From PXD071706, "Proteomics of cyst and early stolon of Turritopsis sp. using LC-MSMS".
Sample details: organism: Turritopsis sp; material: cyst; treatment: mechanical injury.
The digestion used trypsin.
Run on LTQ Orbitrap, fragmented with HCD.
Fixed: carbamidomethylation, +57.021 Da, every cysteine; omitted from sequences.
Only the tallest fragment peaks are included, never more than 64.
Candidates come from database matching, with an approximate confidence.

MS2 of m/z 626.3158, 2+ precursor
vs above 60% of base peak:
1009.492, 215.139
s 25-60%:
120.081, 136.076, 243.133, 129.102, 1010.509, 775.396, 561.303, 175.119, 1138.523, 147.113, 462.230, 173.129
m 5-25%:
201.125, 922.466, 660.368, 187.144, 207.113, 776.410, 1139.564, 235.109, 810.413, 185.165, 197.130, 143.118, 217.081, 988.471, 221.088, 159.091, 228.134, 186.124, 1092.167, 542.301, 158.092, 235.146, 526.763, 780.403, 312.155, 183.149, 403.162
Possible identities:
1. IESFDVVSEAR - 99%
Modified residues: none; Formula: C54H86N14O20; Mass error: +2.2 ppm; Explained intensity: 56%; Bonds covered: 8 of 10; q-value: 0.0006
Peak identities: [(175.119, "y1"), (462.230, "y4"), (561.303, "y5"), (660.368, "y6"), (775.396, "y7"), (922.466, "y8"), (1009.492, "y9"), (1138.523, "y10"), (243.133, "b2"), (158.092, "y1-17"), (312.155, "b3-18"), (988.471, "b9-18"), (215.139, "a2"), (207.113, "SF-28 internal"), (217.081, "ES internal"), (235.109, "SF internal"), (120.081, "imm. F")]